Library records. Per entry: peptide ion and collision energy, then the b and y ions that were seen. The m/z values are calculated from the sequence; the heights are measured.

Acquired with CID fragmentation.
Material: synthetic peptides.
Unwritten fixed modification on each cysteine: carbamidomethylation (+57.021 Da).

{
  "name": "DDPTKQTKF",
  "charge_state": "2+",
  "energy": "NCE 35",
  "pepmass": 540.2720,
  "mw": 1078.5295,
  "peaks": {"166.086": [2, "y1"], "231.061": [2, "b2"], "294.181": [2, "y2"], "343.161": [34, "b6 2+"], "395.229": [2, "y3"], "425.245": [100, "y7 2+"], "429.162": [3, "b4"], "457.733": [5, "b8 2+"], "482.759": [30, "y8 2+"], "523.287": [4, "y4"], "651.382": [2, "y5"], "685.315": [5, "b6"], "752.430": [1, "y6"], "786.363": [8, "b7"], "849.483": [4, "y7"], "914.458": [3, "b8"]}
}

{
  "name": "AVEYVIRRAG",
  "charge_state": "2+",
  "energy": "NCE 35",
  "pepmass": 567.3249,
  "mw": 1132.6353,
  "peaks": {"171.113": [4, "b2"], "286.685": [4, "y5 2+"], "300.155": [7, "b3"], "303.178": [9, "y3"], "336.219": [3, "y6 2+"], "417.751": [100, "y7 2+"], "459.279": [3, "y4"], "463.219": [10, "b4"], "482.272": [10, "y8 2+"], "494.290": [24, "b8 2+"], "529.809": [10, "b9 2+"], "531.806": [7, "y9 2+"], "671.431": [4, "y6"], "675.371": [2, "b6"], "831.472": [6, "b7"], "834.494": [2, "y7"], "963.537": [1, "y8"]}
}

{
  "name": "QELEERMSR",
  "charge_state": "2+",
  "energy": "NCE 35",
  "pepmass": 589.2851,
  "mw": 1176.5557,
  "peaks": {"175.119": [5, "y1"], "258.108": [4, "b2"], "262.151": [6, "y2"], "275.150": [11, "y4 2+"], "339.671": [35, "y5 2+"], "371.193": [6, "b3"], "393.191": [17, "y3"], "404.193": [3, "y6 2+"], "458.713": [4, "b7 2+"], "460.735": [100, "y7 2+"], "500.235": [7, "b4"], "502.229": [7, "b8 2+"], "525.256": [19, "y8 2+"], "549.293": [36, "y4"], "629.278": [5, "b5"], "678.335": [23, "y5"], "785.379": [3, "b6"], "807.378": [4, "y6"], "916.419": [4, "b7"], "920.462": [5, "y7"], "1003.451": [18, "b8"], "1049.504": [4, "y8"]}
}

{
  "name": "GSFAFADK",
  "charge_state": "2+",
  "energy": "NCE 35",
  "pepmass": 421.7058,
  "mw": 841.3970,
  "peaks": {"145.061": [16, "b2"], "147.113": [2, "y1"], "262.140": [10, "y2"], "292.129": [12, "b3"], "333.177": [17, "y3"], "349.679": [100, "y6 2+"], "363.166": [38, "b4"], "393.195": [6, "y7 2+"], "480.245": [66, "y4"], "510.235": [13, "b5"], "551.282": [71, "y5"], "581.272": [6, "b6"], "696.299": [7, "b7"], "698.351": [90, "y6"]}
}

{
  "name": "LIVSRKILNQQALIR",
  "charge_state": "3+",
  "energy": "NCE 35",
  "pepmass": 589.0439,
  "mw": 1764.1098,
  "peaks": {"227.175": [5, "b2"], "285.192": [1, "b5 2+"], "288.203": [2, "y2"], "401.287": [3, "y3"], "405.782": [3, "b7 2+"], "462.324": [4, "b8 2+"], "472.324": [13, "y4"], "519.345": [2, "b9 2+"], "534.830": [3, "y9 2+"], "569.377": [5, "b5"], "583.374": [4, "b10 2+"], "598.877": [2, "y10 2+"], "600.383": [8, "y5"], "647.404": [1, "b11 2+"], "676.928": [3, "y11 2+"], "682.922": [2, "b12 2+"], "697.472": [6, "b6"], "720.444": [16, "y12 2+"], "728.441": [7, "y6"], "739.464": [5, "b13 2+"], "769.978": [100, "y13 2+"], "796.006": [11, "b14 2+"], "810.556": [4, "b7"], "826.520": [8, "y14 2+"], "842.484": [6, "y7"], "923.640": [3, "b8"], "955.568": [3, "y8"], "1037.683": [1, "b9"]}
}

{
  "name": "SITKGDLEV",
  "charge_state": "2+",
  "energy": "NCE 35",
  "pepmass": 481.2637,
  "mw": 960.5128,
  "peaks": {"201.123": [28, "b2"], "247.129": [6, "y2"], "302.171": [3, "b3"], "358.203": [4, "b7 2+"], "360.213": [3, "y3"], "381.206": [1, "y7 2+"], "422.724": [53, "b8 2+"], "430.266": [6, "b4"], "437.748": [2, "y8 2+"], "532.261": [4, "y5"], "602.314": [4, "b6"], "660.356": [4, "y6"], "715.398": [19, "b7"], "761.404": [100, "y7"], "844.441": [93, "b8"]}
}

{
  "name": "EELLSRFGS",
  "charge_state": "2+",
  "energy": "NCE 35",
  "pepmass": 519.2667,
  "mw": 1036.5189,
  "peaks": {"163.071": [2, "y2"], "259.092": [7, "b2"], "310.140": [10, "y3"], "333.682": [3, "y6 2+"], "372.177": [6, "b3"], "390.224": [13, "y7 2+"], "438.235": [3, "b7 2+"], "454.745": [5, "y8 2+"], "466.241": [35, "y4"], "485.261": [10, "b4"], "553.273": [100, "y5"], "572.293": [3, "b5"], "666.357": [27, "y6"], "728.394": [8, "b6"], "779.441": [18, "y7"], "875.462": [4, "b7"]}
}

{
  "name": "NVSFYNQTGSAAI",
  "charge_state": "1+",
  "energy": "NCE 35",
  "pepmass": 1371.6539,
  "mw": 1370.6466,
  "peaks": {"647.336": [9, "y7"], "761.379": [12, "y8"], "853.384": [14, "b7"], "924.442": [14, "y9"], "954.432": [25, "b8"], "1011.453": [10, "b9"], "1098.485": [35, "b10"], "1158.543": [16, "y11"], "1169.522": [60, "b11"], "1240.559": [100, "b12"]}
}

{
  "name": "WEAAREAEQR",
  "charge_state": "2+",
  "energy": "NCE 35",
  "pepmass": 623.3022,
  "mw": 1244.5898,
  "peaks": {"175.119": [2, "y1"], "303.178": [64, "y2"], "316.129": [7, "b2"], "372.177": [3, "b6 2+"], "387.166": [7, "b3"], "394.704": [1, "y6 2+"], "407.696": [2, "b7 2+"], "430.223": [3, "y7 2+"], "432.220": [6, "y3"], "458.203": [13, "b4"], "465.741": [82, "y8 2+"], "472.217": [4, "b8 2+"], "503.257": [18, "y4"], "530.263": [11, "y9 2+"], "536.246": [5, "b9 2+"], "614.305": [62, "b5"], "632.300": [7, "y5"], "743.347": [13, "b6"], "788.401": [4, "y6"], "814.384": [8, "b7"], "859.438": [5, "y7"], "930.475": [4, "y8"], "943.427": [100, "b8"], "1071.485": [26, "b9"]}
}

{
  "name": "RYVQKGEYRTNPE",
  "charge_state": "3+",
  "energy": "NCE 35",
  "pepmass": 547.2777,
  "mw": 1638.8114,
  "peaks": {"245.113": [25, "y2"], "320.172": [2, "b2"], "366.711": [2, "b6 2+"], "419.240": [12, "b3"], "431.233": [6, "b7 2+"], "454.709": [2, "y7 2+"], "460.204": [3, "y4"], "483.220": [3, "y8 2+"], "512.764": [3, "b8 2+"], "590.815": [4, "b9 2+"], "611.297": [1, "y10 2+"], "616.305": [4, "y5"], "641.339": [4, "b10 2+"], "660.831": [1, "y11 2+"], "675.394": [20, "b5"], "698.360": [100, "b11 2+"], "742.362": [3, "y12 2+"], "746.886": [4, "b12 2+"], "779.368": [10, "y6"], "861.458": [2, "b7"], "908.411": [5, "y7"], "965.432": [16, "y8"], "1093.527": [1, "y9"]}
}

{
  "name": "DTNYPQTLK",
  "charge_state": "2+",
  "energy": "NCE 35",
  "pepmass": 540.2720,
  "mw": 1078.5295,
  "peaks": {"217.082": [9, "b2"], "260.197": [3, "y2"], "331.125": [13, "b3"], "361.245": [9, "y3"], "432.235": [13, "y7 2+"], "482.759": [4, "y8 2+"], "489.303": [3, "y4"], "494.188": [53, "b4"], "586.356": [100, "y5"], "591.241": [1, "b5"], "719.299": [4, "b6"], "749.419": [32, "y6"], "820.347": [2, "b7"], "863.462": [33, "y7"], "933.431": [8, "b8"]}
}